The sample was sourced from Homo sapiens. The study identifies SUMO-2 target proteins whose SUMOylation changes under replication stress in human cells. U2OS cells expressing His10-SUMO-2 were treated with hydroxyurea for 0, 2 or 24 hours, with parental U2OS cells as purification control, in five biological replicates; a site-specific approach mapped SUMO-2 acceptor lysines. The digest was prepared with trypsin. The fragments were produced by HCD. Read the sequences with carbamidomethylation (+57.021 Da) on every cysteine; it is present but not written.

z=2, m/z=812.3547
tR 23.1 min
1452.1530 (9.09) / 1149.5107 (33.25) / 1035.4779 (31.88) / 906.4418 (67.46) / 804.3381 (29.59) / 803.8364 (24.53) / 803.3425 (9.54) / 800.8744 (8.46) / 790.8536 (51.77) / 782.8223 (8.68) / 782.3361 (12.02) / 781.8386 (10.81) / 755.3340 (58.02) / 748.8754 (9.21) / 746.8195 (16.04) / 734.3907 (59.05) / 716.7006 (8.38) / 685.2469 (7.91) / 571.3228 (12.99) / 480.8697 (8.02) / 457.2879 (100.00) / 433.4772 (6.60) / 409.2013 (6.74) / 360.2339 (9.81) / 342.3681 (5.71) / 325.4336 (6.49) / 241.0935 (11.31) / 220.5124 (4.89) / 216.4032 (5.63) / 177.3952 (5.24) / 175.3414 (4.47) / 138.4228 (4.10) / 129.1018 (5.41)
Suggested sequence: (+43.01)-ASGSENEGDYNPGRK
Confidence: very strong, 99%
PTMs: carbamylation on the N-terminus
Formula: C64H98N22O28
Theoretical neutral mass: 1622.6921 Da
Share of listed intensity explained: 72%
Bonds covered: 8 of 14
Species: Homo sapiens
Precursor neutral mass: 1622.695 Da
Order taken from the database: S2-E5, G8-D9, G13-K15
Ion assignments:
* 360.2339 = y3
* 457.2879 = y4
* 571.3228 = y5
* 734.3907 = y6
* 906.4418 = y8
* 1035.4779 = y9
* 1149.5107 = y10
* 755.3340 = y14 2+
* 129.1018 = y1-H2O
* 746.8195 = y14-NH3 2+
* 241.0935 = b3-H2O
* 803.3425 = precursor-H2O 2+
* 803.8364 = precursor-NH3 2+
* 804.3381 = precursor-NH3 2+ iso1